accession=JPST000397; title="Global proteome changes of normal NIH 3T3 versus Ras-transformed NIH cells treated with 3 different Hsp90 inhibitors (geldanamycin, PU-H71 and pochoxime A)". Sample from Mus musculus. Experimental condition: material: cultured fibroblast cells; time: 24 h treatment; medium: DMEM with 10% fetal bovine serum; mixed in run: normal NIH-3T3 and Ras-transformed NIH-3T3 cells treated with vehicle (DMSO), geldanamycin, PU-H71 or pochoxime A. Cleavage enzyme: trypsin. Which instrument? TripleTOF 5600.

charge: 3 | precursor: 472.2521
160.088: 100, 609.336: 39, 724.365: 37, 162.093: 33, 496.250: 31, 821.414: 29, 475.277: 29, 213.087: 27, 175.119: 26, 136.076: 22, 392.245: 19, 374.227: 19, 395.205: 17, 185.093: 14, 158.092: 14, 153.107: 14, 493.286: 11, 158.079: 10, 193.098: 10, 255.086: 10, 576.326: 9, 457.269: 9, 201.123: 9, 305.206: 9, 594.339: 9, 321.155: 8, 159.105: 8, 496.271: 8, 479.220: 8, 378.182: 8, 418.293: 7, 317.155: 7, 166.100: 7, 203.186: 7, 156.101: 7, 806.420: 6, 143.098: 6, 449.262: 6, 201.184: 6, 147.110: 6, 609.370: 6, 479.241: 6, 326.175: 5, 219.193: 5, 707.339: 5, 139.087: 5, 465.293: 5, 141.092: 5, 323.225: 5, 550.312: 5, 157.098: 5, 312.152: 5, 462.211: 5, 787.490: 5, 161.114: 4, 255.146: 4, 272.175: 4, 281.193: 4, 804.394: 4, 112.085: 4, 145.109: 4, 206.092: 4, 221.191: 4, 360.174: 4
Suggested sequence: (+304.21)-STTPDITGYR
Confidence in the match: 99%
Elemental formula: C54[13C]7H99N16[15N]O21; Calculated mass: 1413.7407 Da; Error: -4.4 ppm; Organism: Mus musculus
What each peak is:
160.088: 100 ?, 609.336: 39 y5, 724.365: 37 y6, 162.093: 33 ?, 496.250: 31 y4, 821.414: 29 y7, 475.277: 29 b2-H2O, 213.087: 27 int PD, 175.119: 26 y1, 136.076: 22 Imm-Y, 392.245: 19 b1, 374.227: 19 ?, 395.205: 17 y3, 185.093: 14 int PD-CO, 158.092: 14 y1-NH3, 153.107: 14 ?, 493.286: 11 b2, 158.079: 10 ?, 193.098: 10 ?, 255.086: 10 ?, 576.326: 9 b3-H2O, 457.269: 9 ?, 201.123: 9 ?, 305.206: 9 ?, 594.339: 9 b3, 321.155: 8 y2-NH3, 159.105: 8 ?, 496.271: 8 ?, 479.220: 8 y4-NH3, 378.182: 8 y3-NH3, 418.293: 7 ?, 317.155: 7 ?, 166.100: 7 ?, 203.186: 7 ?, 156.101: 7 ?, 806.420: 6 b5, 143.098: 6 ?, 449.262: 6 ?, 201.184: 6 ?, 147.110: 6 ?, 609.370: 6 ?, 479.241: 6 ?, 326.175: 5 ?, 219.193: 5 ?, 707.339: 5 y6-NH3, 139.087: 5 ?, 465.293: 5 a2, 141.092: 5 ?, 323.225: 5 ?, 550.312: 5 ?, 157.098: 5 ?, 312.152: 5 ?, 462.211: 5 ?, 787.490: 5 ?, 161.114: 4 ?, 255.146: 4 ?, 272.175: 4 ?, 281.193: 4 ?, 804.394: 4 y7-NH3, 112.085: 4 ?, 145.109: 4 ?, 206.092: 4 ?, 221.191: 4 ?, 360.174: 4 ?